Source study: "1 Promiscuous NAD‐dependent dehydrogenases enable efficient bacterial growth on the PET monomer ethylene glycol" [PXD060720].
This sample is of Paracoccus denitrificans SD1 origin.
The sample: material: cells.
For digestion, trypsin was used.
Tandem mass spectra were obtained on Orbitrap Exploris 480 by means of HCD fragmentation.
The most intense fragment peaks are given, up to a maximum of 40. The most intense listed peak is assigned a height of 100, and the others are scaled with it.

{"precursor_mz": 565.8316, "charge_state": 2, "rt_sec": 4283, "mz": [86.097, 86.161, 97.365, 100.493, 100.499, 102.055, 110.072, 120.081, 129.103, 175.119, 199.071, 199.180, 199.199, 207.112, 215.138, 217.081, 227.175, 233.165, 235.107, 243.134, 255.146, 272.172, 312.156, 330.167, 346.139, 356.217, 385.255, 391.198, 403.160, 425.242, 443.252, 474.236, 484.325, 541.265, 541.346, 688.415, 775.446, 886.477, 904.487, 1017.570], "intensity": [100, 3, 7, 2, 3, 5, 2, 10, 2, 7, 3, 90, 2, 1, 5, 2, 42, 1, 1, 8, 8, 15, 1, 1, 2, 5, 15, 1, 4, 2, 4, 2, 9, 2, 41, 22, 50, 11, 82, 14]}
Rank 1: LLESFGVLPR
Estimated confidence: high, 99%
Other contenders: n/a
Calculated monoisotopic mass: 1129.6495 Da
Precursor mass error: -0.8 ppm
Intensity explained: 95%
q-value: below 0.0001
From protein: Helicase domain protein (Pden_1828, A1B331)
Position in protein: 632-641
Observed mass: 1129.649 Da
Order not fixed by the main ion series: none
Identified fragments:
86.097 → immonium L/I
102.055 → immonium E
120.081 → immonium F
175.119 → y1
199.071 → int ES-18
199.180 → a2
207.112 → int SF-28
215.138 → int LE-28
217.081 → int ES
227.175 → b2
235.107 → int SF
243.134 → int LE
255.146 → y2-17
272.172 → y2
312.156 → int LES-18
330.167 → int LES
356.217 → b3
385.255 → y3
391.198 → int SFGV
425.242 → b4-18
443.252 → b4
484.325 → y4
541.346 → y5
688.415 → y6
775.446 → y7
886.477 → y8-18
904.487 → y8
1017.570 → y9